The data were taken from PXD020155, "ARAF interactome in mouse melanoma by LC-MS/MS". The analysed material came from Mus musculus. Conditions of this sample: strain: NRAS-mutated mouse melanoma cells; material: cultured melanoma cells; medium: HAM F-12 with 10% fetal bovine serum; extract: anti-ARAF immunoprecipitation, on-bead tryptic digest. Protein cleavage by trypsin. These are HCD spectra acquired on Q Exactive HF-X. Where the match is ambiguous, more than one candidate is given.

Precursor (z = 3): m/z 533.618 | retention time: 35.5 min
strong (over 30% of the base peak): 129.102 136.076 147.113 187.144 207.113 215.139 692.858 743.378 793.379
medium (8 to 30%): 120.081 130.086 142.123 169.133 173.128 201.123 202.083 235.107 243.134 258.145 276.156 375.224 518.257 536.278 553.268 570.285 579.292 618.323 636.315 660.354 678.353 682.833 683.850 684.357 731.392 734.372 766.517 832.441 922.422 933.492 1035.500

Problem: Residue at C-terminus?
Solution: Lysine [K].

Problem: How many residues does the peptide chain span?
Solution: Number of residues: 15.

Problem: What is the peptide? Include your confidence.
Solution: ITINSHTTAGEVVEK
Assignment confidence: confident

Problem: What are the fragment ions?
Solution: 147.113 -> y1, 276.156 -> y2, 375.224 -> y3, 660.354 -> y6, 731.392 -> y7, 832.441 -> y8, 933.492 -> y9, 579.292 -> y11^2, 636.315 -> y12^2, 692.858 -> y13^2, 743.378 -> y14^2, 215.139 -> b2, 129.102 -> y1-18, 130.086 -> y1-17, 258.145 -> y2-18, 570.285 -> y11-18^2, 683.850 -> y13-18^2, 734.372 -> y14-18^2, 187.144 -> a2, 202.083 -> internal NS, 684.357 -> y13-18^2+i

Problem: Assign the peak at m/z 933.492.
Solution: m/z 933.492 is labelled y9, which refers to the last 9 residues (TTAGEVVEK), charge 1+.

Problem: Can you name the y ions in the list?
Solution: y1, y2, y3, y6, y7, y8, y9, y11, y12, y13 and y14.

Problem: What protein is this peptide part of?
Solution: Unconventional myosin-X (Myo10, F8VQB6), residues 1718 to 1732.